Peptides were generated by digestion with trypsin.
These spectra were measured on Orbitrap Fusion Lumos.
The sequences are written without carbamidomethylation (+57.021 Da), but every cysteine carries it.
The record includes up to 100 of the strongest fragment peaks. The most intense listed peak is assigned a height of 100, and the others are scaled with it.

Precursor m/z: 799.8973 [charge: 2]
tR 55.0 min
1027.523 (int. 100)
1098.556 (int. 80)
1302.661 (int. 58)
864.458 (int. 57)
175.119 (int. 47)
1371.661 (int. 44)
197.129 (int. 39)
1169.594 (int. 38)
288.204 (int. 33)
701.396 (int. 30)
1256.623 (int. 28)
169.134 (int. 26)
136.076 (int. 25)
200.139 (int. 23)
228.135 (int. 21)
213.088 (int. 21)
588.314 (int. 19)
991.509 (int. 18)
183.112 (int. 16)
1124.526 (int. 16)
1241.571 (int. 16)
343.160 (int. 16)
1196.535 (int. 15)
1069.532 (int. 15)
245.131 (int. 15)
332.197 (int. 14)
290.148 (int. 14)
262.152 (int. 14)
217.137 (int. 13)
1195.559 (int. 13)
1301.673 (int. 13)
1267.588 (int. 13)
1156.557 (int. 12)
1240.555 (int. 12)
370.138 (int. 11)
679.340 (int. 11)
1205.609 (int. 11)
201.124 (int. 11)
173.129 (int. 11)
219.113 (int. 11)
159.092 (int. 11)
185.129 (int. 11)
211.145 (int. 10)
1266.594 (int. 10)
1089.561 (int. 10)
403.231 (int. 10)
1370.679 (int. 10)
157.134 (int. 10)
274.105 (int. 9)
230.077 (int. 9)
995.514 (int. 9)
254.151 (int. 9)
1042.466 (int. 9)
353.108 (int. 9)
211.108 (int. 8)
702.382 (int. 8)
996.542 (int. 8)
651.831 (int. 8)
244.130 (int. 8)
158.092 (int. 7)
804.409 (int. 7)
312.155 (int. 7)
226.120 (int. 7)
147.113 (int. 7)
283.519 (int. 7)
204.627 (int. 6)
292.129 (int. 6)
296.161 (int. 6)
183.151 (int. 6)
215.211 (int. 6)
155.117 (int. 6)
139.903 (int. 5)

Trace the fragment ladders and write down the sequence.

The precursor's neutral mass is 1597.780 Da, given m/z 799.8973 and charge 2+.

Series: y; read from: C-terminus; start: water plus a proton (19.018):
y1 175.119: +156.101 = R
y2 290.148: +115.029 = D
y3 403.231: +113.083 = L/I
y5 588.314: +185.083 = a gap that could be A + N, or G + Q
y6 701.396: +113.082 = L/I
y7 864.458: +163.062 = Y
y8 1027.523: +163.065 = Y
y9 1098.556: +71.033 = A
y10 1169.594: +71.038 = A
y11 1256.623: +87.029 = S
y12 1371.661: +115.038 = D
Gap from the last y ion to MH+: 227.13 = a gap that could be A + R, or L/I + N, or Q + V

Stepping through the b ions from the N-terminus, beginning from a proton (1.007):
b2 228.135: +227.128 = a gap that could be A + R, or L/I + N, or Q + V
b3 343.160: +115.025 = D

Partial sequence: [gap 227.128]DSAAYYL[gap 185.083]LDR. L = Leu or Ile.

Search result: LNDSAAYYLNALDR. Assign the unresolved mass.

Gap 227.128 -> LN (227.127)
Gap 185.083 -> NA (185.080)
Total: 1597.774 Da calculated, 1597.780 Da from the precursor.

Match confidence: confident
Peak assignments: {"136.076": "imm. Y", "157.134": "internal-AL-CO", "158.092": "y1-NH3", "175.119": "y1", "185.129": "internal-AL", "200.139": "a2", "211.108": "b2-NH3", "228.135": "b2", "230.077": "internal-ND", "274.105": "internal-DSA", "290.148": "y2", "343.160": "b3", "403.231": "y3", "588.314": "y5", "701.396": "y6", "864.458": "y7", "1027.523": "y8", "1098.556": "y9", "1169.594": "y10", "1256.623": "y11", "1371.661": "y12"}